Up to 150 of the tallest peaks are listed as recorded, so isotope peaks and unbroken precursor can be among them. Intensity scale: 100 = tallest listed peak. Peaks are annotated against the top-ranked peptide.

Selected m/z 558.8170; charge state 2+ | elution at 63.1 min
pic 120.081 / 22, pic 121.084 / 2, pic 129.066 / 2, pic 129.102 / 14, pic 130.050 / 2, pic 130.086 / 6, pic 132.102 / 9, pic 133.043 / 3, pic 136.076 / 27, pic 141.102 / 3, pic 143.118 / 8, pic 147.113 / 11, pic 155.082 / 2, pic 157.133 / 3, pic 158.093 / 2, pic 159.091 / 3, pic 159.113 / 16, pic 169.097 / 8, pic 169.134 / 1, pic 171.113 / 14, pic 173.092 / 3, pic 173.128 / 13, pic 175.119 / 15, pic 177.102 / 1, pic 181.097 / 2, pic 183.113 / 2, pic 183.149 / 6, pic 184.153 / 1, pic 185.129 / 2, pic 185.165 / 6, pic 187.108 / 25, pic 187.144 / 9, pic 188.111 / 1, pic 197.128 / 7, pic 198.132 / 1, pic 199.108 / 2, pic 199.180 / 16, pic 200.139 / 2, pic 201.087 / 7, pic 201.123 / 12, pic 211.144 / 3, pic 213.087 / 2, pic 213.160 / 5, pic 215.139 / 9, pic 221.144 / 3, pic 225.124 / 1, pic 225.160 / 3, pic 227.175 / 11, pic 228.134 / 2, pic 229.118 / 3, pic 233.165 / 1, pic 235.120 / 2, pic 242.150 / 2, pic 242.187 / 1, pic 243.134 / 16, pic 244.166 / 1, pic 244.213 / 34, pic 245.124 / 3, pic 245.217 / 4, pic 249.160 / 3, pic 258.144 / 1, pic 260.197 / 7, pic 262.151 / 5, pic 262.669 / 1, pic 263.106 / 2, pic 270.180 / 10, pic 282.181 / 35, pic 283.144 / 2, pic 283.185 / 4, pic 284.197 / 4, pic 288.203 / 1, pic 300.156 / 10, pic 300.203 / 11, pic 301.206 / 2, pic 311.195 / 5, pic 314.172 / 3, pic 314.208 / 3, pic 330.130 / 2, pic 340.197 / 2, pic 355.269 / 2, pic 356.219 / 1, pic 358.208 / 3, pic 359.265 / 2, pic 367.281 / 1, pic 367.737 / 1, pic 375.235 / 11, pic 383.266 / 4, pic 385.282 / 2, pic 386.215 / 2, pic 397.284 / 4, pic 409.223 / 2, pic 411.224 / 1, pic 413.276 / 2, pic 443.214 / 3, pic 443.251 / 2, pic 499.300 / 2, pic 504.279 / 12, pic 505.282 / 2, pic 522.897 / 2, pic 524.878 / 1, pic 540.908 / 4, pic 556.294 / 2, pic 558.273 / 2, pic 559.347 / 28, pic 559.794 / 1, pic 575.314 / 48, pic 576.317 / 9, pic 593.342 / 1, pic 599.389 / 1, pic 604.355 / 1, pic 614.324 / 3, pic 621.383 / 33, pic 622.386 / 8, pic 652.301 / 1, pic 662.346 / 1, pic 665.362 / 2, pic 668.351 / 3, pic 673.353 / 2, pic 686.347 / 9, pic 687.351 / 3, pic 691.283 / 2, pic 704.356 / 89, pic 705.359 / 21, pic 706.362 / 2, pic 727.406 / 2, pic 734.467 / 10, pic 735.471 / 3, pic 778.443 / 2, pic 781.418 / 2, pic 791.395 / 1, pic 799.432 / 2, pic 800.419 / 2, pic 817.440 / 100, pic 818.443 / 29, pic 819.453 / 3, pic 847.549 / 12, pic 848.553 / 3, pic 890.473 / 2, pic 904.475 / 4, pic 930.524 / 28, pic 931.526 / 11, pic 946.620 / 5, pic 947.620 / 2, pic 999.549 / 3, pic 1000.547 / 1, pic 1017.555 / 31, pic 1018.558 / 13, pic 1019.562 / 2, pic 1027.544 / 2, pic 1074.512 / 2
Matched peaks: 817.440 = y7+, 704.356 = y6+, 575.314 = y5+, 282.181 = b3-H2O+, 1017.555 = y9+, 818.443 = y7+ isotope, 930.524 = y8+, 187.108 = b2+, 705.359 = y6+ isotope, 159.113 = a2+, 199.180 = int. IL-CO, 243.134 = int. LE, 175.119 = y1+, 173.128 = int. SI-CO, 1018.558 = y9+ isotope, 201.123 = int. SI, 504.279 = y4+, 227.175 = int. IL, 931.526 = y8+ isotope, 375.235 = y3+, 686.347 = y6-H2O+, 576.317 = y5+ isotope, 215.139 = int. LE-CO, 169.097 = b2-H2O+, 201.087 = int. EA, 262.151 = y2+, 283.185 = b3-H2O+ isotope, 999.549 = y9-H2O+, 819.453 = y7+ 2nd isotope, 314.208 = int. SIL, 245.124 = y2-NH3+, 687.351 = y6-H2O+ isotope, 173.092 = int. EA-CO, 358.208 = y3-NH3+, 314.172 = int. LEA, 443.214 = int. LEAE, 1019.562 = y9+ 2nd isotope, 158.093 = y1-NH3+, 330.130 = int. EAE, 799.432 = y7-H2O+, 385.282 = a4+, 706.362 = y6+ 2nd isotope, 505.282 = y4+ isotope, 183.113 = int. SI-H2O, 800.419 = y7-NH3+, 409.223 = y7++, 413.276 = b4+, 443.251 = int. SILE, 1000.547 = y9-H2O+ isotope, 188.111 = b2+ isotope, 356.219 = int. ILE, 225.124 = int. LE-H2O
Call: VSILEAELSR
Assignment confidence: 0.99
Elemental formula: C48H85N13O17; Precursor error: +0.7 ppm; Explained intensity: 59%; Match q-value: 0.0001; Source protein: Axoneme-associated protein mst101 (EHI_049670, C4LUG8); Species: Entamoeba histolytica; Order taken from the database: none

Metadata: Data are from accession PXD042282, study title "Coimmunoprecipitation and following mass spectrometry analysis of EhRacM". Biological source: Entamoeba histolytica HM-1:IMSS. Conditions of this sample: strain: HM-1:IMSS; material: trophozoites; genotype: empty vector (pEhEx-HA mock); treatment: DSP crosslinking; medium: BIS medium; extract: anti-HA co-immunoprecipitation eluate. The enzyme used for digestion was trypsin. The instrument used was Orbitrap Fusion Lumos.